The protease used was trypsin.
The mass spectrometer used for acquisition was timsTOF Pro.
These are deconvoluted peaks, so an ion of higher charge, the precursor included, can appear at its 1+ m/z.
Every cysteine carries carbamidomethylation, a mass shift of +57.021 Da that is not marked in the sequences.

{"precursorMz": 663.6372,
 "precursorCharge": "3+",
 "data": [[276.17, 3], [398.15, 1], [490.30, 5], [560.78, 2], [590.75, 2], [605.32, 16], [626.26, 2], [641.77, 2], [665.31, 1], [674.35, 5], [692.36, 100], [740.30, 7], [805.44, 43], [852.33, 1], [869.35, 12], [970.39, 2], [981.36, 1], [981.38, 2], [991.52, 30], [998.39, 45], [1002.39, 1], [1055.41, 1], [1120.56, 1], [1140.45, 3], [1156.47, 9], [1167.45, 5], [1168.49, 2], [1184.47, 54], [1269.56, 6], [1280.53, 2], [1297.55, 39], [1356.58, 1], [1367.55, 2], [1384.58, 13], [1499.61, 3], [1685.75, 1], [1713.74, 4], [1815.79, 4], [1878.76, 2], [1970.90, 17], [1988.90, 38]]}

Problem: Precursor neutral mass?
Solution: Applying (m/z − 1.00728) × 3 yields 1987.890 Da.

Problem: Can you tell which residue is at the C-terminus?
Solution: Arginine, written R.

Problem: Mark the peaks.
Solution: {"276.17": "y2 +TR", "490.30": "y3 +K(hib)", "605.32": "y4 +D", "692.36": "y5 +S", "805.44": "y6 +I", "991.52": "y7 +W", "1120.56": "y8 +E", "560.78": "y8(2+)", "398.15": "b3 +MHE", "626.26": "b5 +DI", "740.30": "b6 +N", "869.35": "b7 +E", "998.39": "b8 +E", "1184.47": "b9 +W", "1297.55": "b10 +I", "1384.58": "b11 +S", "1499.61": "b12 +D", "1713.74": "b13 +K(hib)", "674.35": "y5-18", "981.36": "b8-17", "1167.45": "b9-17", "1280.53": "b10-17", "1367.55": "b11-17", "970.39": "a8", "1156.47": "a9", "1269.56": "a10", "1685.75": "a13", "1988.90": "precursor"}

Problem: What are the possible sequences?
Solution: MHEDINEEWISDK(hib)TR (prob. 0.90)

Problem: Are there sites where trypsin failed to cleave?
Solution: None.

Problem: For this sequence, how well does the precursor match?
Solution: m/z calculated: 663.6388. Resulting error: -2.4 ppm.